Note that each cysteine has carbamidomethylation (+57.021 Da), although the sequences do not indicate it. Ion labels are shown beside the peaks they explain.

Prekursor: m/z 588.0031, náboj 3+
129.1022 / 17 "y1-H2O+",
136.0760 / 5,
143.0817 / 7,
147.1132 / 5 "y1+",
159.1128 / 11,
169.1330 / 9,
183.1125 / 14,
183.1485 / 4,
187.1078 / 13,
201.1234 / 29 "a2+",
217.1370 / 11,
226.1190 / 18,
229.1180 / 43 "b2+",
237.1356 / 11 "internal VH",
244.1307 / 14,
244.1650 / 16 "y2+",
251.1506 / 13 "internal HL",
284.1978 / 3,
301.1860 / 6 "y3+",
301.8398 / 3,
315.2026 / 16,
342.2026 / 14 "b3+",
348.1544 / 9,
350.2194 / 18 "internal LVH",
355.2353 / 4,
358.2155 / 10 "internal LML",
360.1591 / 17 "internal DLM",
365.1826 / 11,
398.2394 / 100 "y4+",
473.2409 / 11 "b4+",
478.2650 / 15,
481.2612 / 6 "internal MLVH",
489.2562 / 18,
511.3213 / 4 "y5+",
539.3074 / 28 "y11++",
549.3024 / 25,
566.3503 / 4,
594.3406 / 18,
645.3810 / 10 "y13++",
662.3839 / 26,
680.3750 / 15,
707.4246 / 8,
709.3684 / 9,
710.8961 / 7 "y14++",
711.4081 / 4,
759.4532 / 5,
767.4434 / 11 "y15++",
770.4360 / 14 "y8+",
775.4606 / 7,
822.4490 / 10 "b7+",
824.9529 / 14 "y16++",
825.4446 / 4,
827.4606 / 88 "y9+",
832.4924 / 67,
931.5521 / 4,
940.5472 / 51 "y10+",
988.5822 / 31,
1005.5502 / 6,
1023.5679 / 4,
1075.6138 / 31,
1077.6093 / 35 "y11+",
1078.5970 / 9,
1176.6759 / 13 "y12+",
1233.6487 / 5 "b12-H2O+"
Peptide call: IDLMLVHLGGTTIPGPK (0.99)
Intensity explained: 57%
Cleavages seen: 14 of 16
Measured neutral mass: 1760.987 Da
Stretches of unproven order: G10-T12

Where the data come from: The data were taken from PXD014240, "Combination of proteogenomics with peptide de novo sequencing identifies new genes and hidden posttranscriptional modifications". Material from Sordaria macrospora was analysed. Conditions of this sample: strain: R19027 (wild type); genotype: wild type; genome: PRJNA391581; material: mycelium; time: 7 days; medium: BMM liquid medium; method: trypsin digestion, pH 8. Cleaved with trypsin.